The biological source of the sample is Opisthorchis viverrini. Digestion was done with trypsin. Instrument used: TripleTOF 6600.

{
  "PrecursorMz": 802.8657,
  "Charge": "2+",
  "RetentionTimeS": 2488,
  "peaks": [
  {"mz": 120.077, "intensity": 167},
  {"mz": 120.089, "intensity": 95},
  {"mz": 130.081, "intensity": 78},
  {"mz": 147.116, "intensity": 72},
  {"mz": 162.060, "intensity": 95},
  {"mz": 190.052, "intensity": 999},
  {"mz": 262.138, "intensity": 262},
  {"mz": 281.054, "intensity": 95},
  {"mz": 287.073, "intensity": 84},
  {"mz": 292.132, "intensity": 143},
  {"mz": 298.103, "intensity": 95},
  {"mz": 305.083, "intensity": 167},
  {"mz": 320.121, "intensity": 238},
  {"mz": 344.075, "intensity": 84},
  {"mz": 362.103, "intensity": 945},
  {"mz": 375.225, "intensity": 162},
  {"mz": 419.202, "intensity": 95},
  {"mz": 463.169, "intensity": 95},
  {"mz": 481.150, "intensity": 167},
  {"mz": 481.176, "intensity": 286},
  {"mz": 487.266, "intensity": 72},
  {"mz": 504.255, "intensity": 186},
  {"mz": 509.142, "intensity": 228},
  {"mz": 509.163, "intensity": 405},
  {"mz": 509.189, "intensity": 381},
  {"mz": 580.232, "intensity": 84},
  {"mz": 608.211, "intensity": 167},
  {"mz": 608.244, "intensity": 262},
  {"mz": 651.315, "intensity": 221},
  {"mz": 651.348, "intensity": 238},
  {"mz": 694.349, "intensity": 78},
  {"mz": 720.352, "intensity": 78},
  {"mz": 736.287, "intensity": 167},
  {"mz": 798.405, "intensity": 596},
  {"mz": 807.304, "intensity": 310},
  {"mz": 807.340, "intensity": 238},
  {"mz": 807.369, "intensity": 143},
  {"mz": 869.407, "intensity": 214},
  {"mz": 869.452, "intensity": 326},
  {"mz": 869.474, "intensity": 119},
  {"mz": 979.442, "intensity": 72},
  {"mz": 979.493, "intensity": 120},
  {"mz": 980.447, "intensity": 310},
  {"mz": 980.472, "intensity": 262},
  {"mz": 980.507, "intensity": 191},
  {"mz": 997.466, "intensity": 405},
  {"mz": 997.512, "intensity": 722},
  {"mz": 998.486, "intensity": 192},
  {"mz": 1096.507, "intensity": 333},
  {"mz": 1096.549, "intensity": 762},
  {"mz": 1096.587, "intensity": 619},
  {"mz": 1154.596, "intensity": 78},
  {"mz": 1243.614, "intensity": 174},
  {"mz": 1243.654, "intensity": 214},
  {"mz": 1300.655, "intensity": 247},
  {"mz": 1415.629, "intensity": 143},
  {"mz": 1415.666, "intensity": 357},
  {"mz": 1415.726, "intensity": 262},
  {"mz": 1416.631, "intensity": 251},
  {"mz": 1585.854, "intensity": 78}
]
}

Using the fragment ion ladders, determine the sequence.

The neutral mass is 1603.717 Da for the 2+ precursor at m/z 802.8657.

Reading from the C-terminal end, the y series starts at water plus a proton (19.018):
y1 147.116: +128.098 = K
y2 262.138: +115.022 = D
y3 375.225: +113.087 = L/I
y4 504.255: +129.030 = E
y6 798.405: +294.150 = possibly F + F
y7 869.452: +71.047 = A
y8 997.512: +128.060 = Q
y10 1243.654: +246.142 = a gap consistent with F + V
Last y ion to MH+: 361.07 = unidentified residues

b-ion series, N-terminus onward, starting at 1.007 (a proton):
b1 190.052: +189.045 = M(+15.99) with the terminal +42.01
b2 305.083: +115.031 = D
b3 362.103: +57.020 = G
b4 509.163: +147.060 = F
b5 608.244: +99.081 = V
b6 736.287: +128.043 = Q
b7 807.340: +71.053 = A

Result: [Acetyl]-M[Oxidation]DGFVQA<gap 294.150>ELDK, incomplete where a mass is shown. Any L could be I.

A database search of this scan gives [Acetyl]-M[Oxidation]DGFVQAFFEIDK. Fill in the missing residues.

The gap of 294.150 is FF, calculated 294.137.
The peptide's calculated mass is 1603.723 Da.

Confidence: 0.99
Fragment annotation: 147.116: y1; 162.060: a1; 190.052: b1; 262.138: y2; 287.073: b2-H2O; 298.103: b3-CH4SO; 305.083: b2; 320.121: internal DGF; 362.103: b3; 375.225: y3; 481.176: a4; 504.255: y4; 509.163: b4; 608.244: b5; 651.348: y5; 736.287: b6; 798.405: y6; 807.340: b7; 869.452: y7; 979.493: y8-H2O; 980.472: y8-NH3; 997.512: y8; 1096.549: y9; 1243.654: y10; 1300.655: y11; 1415.666: y12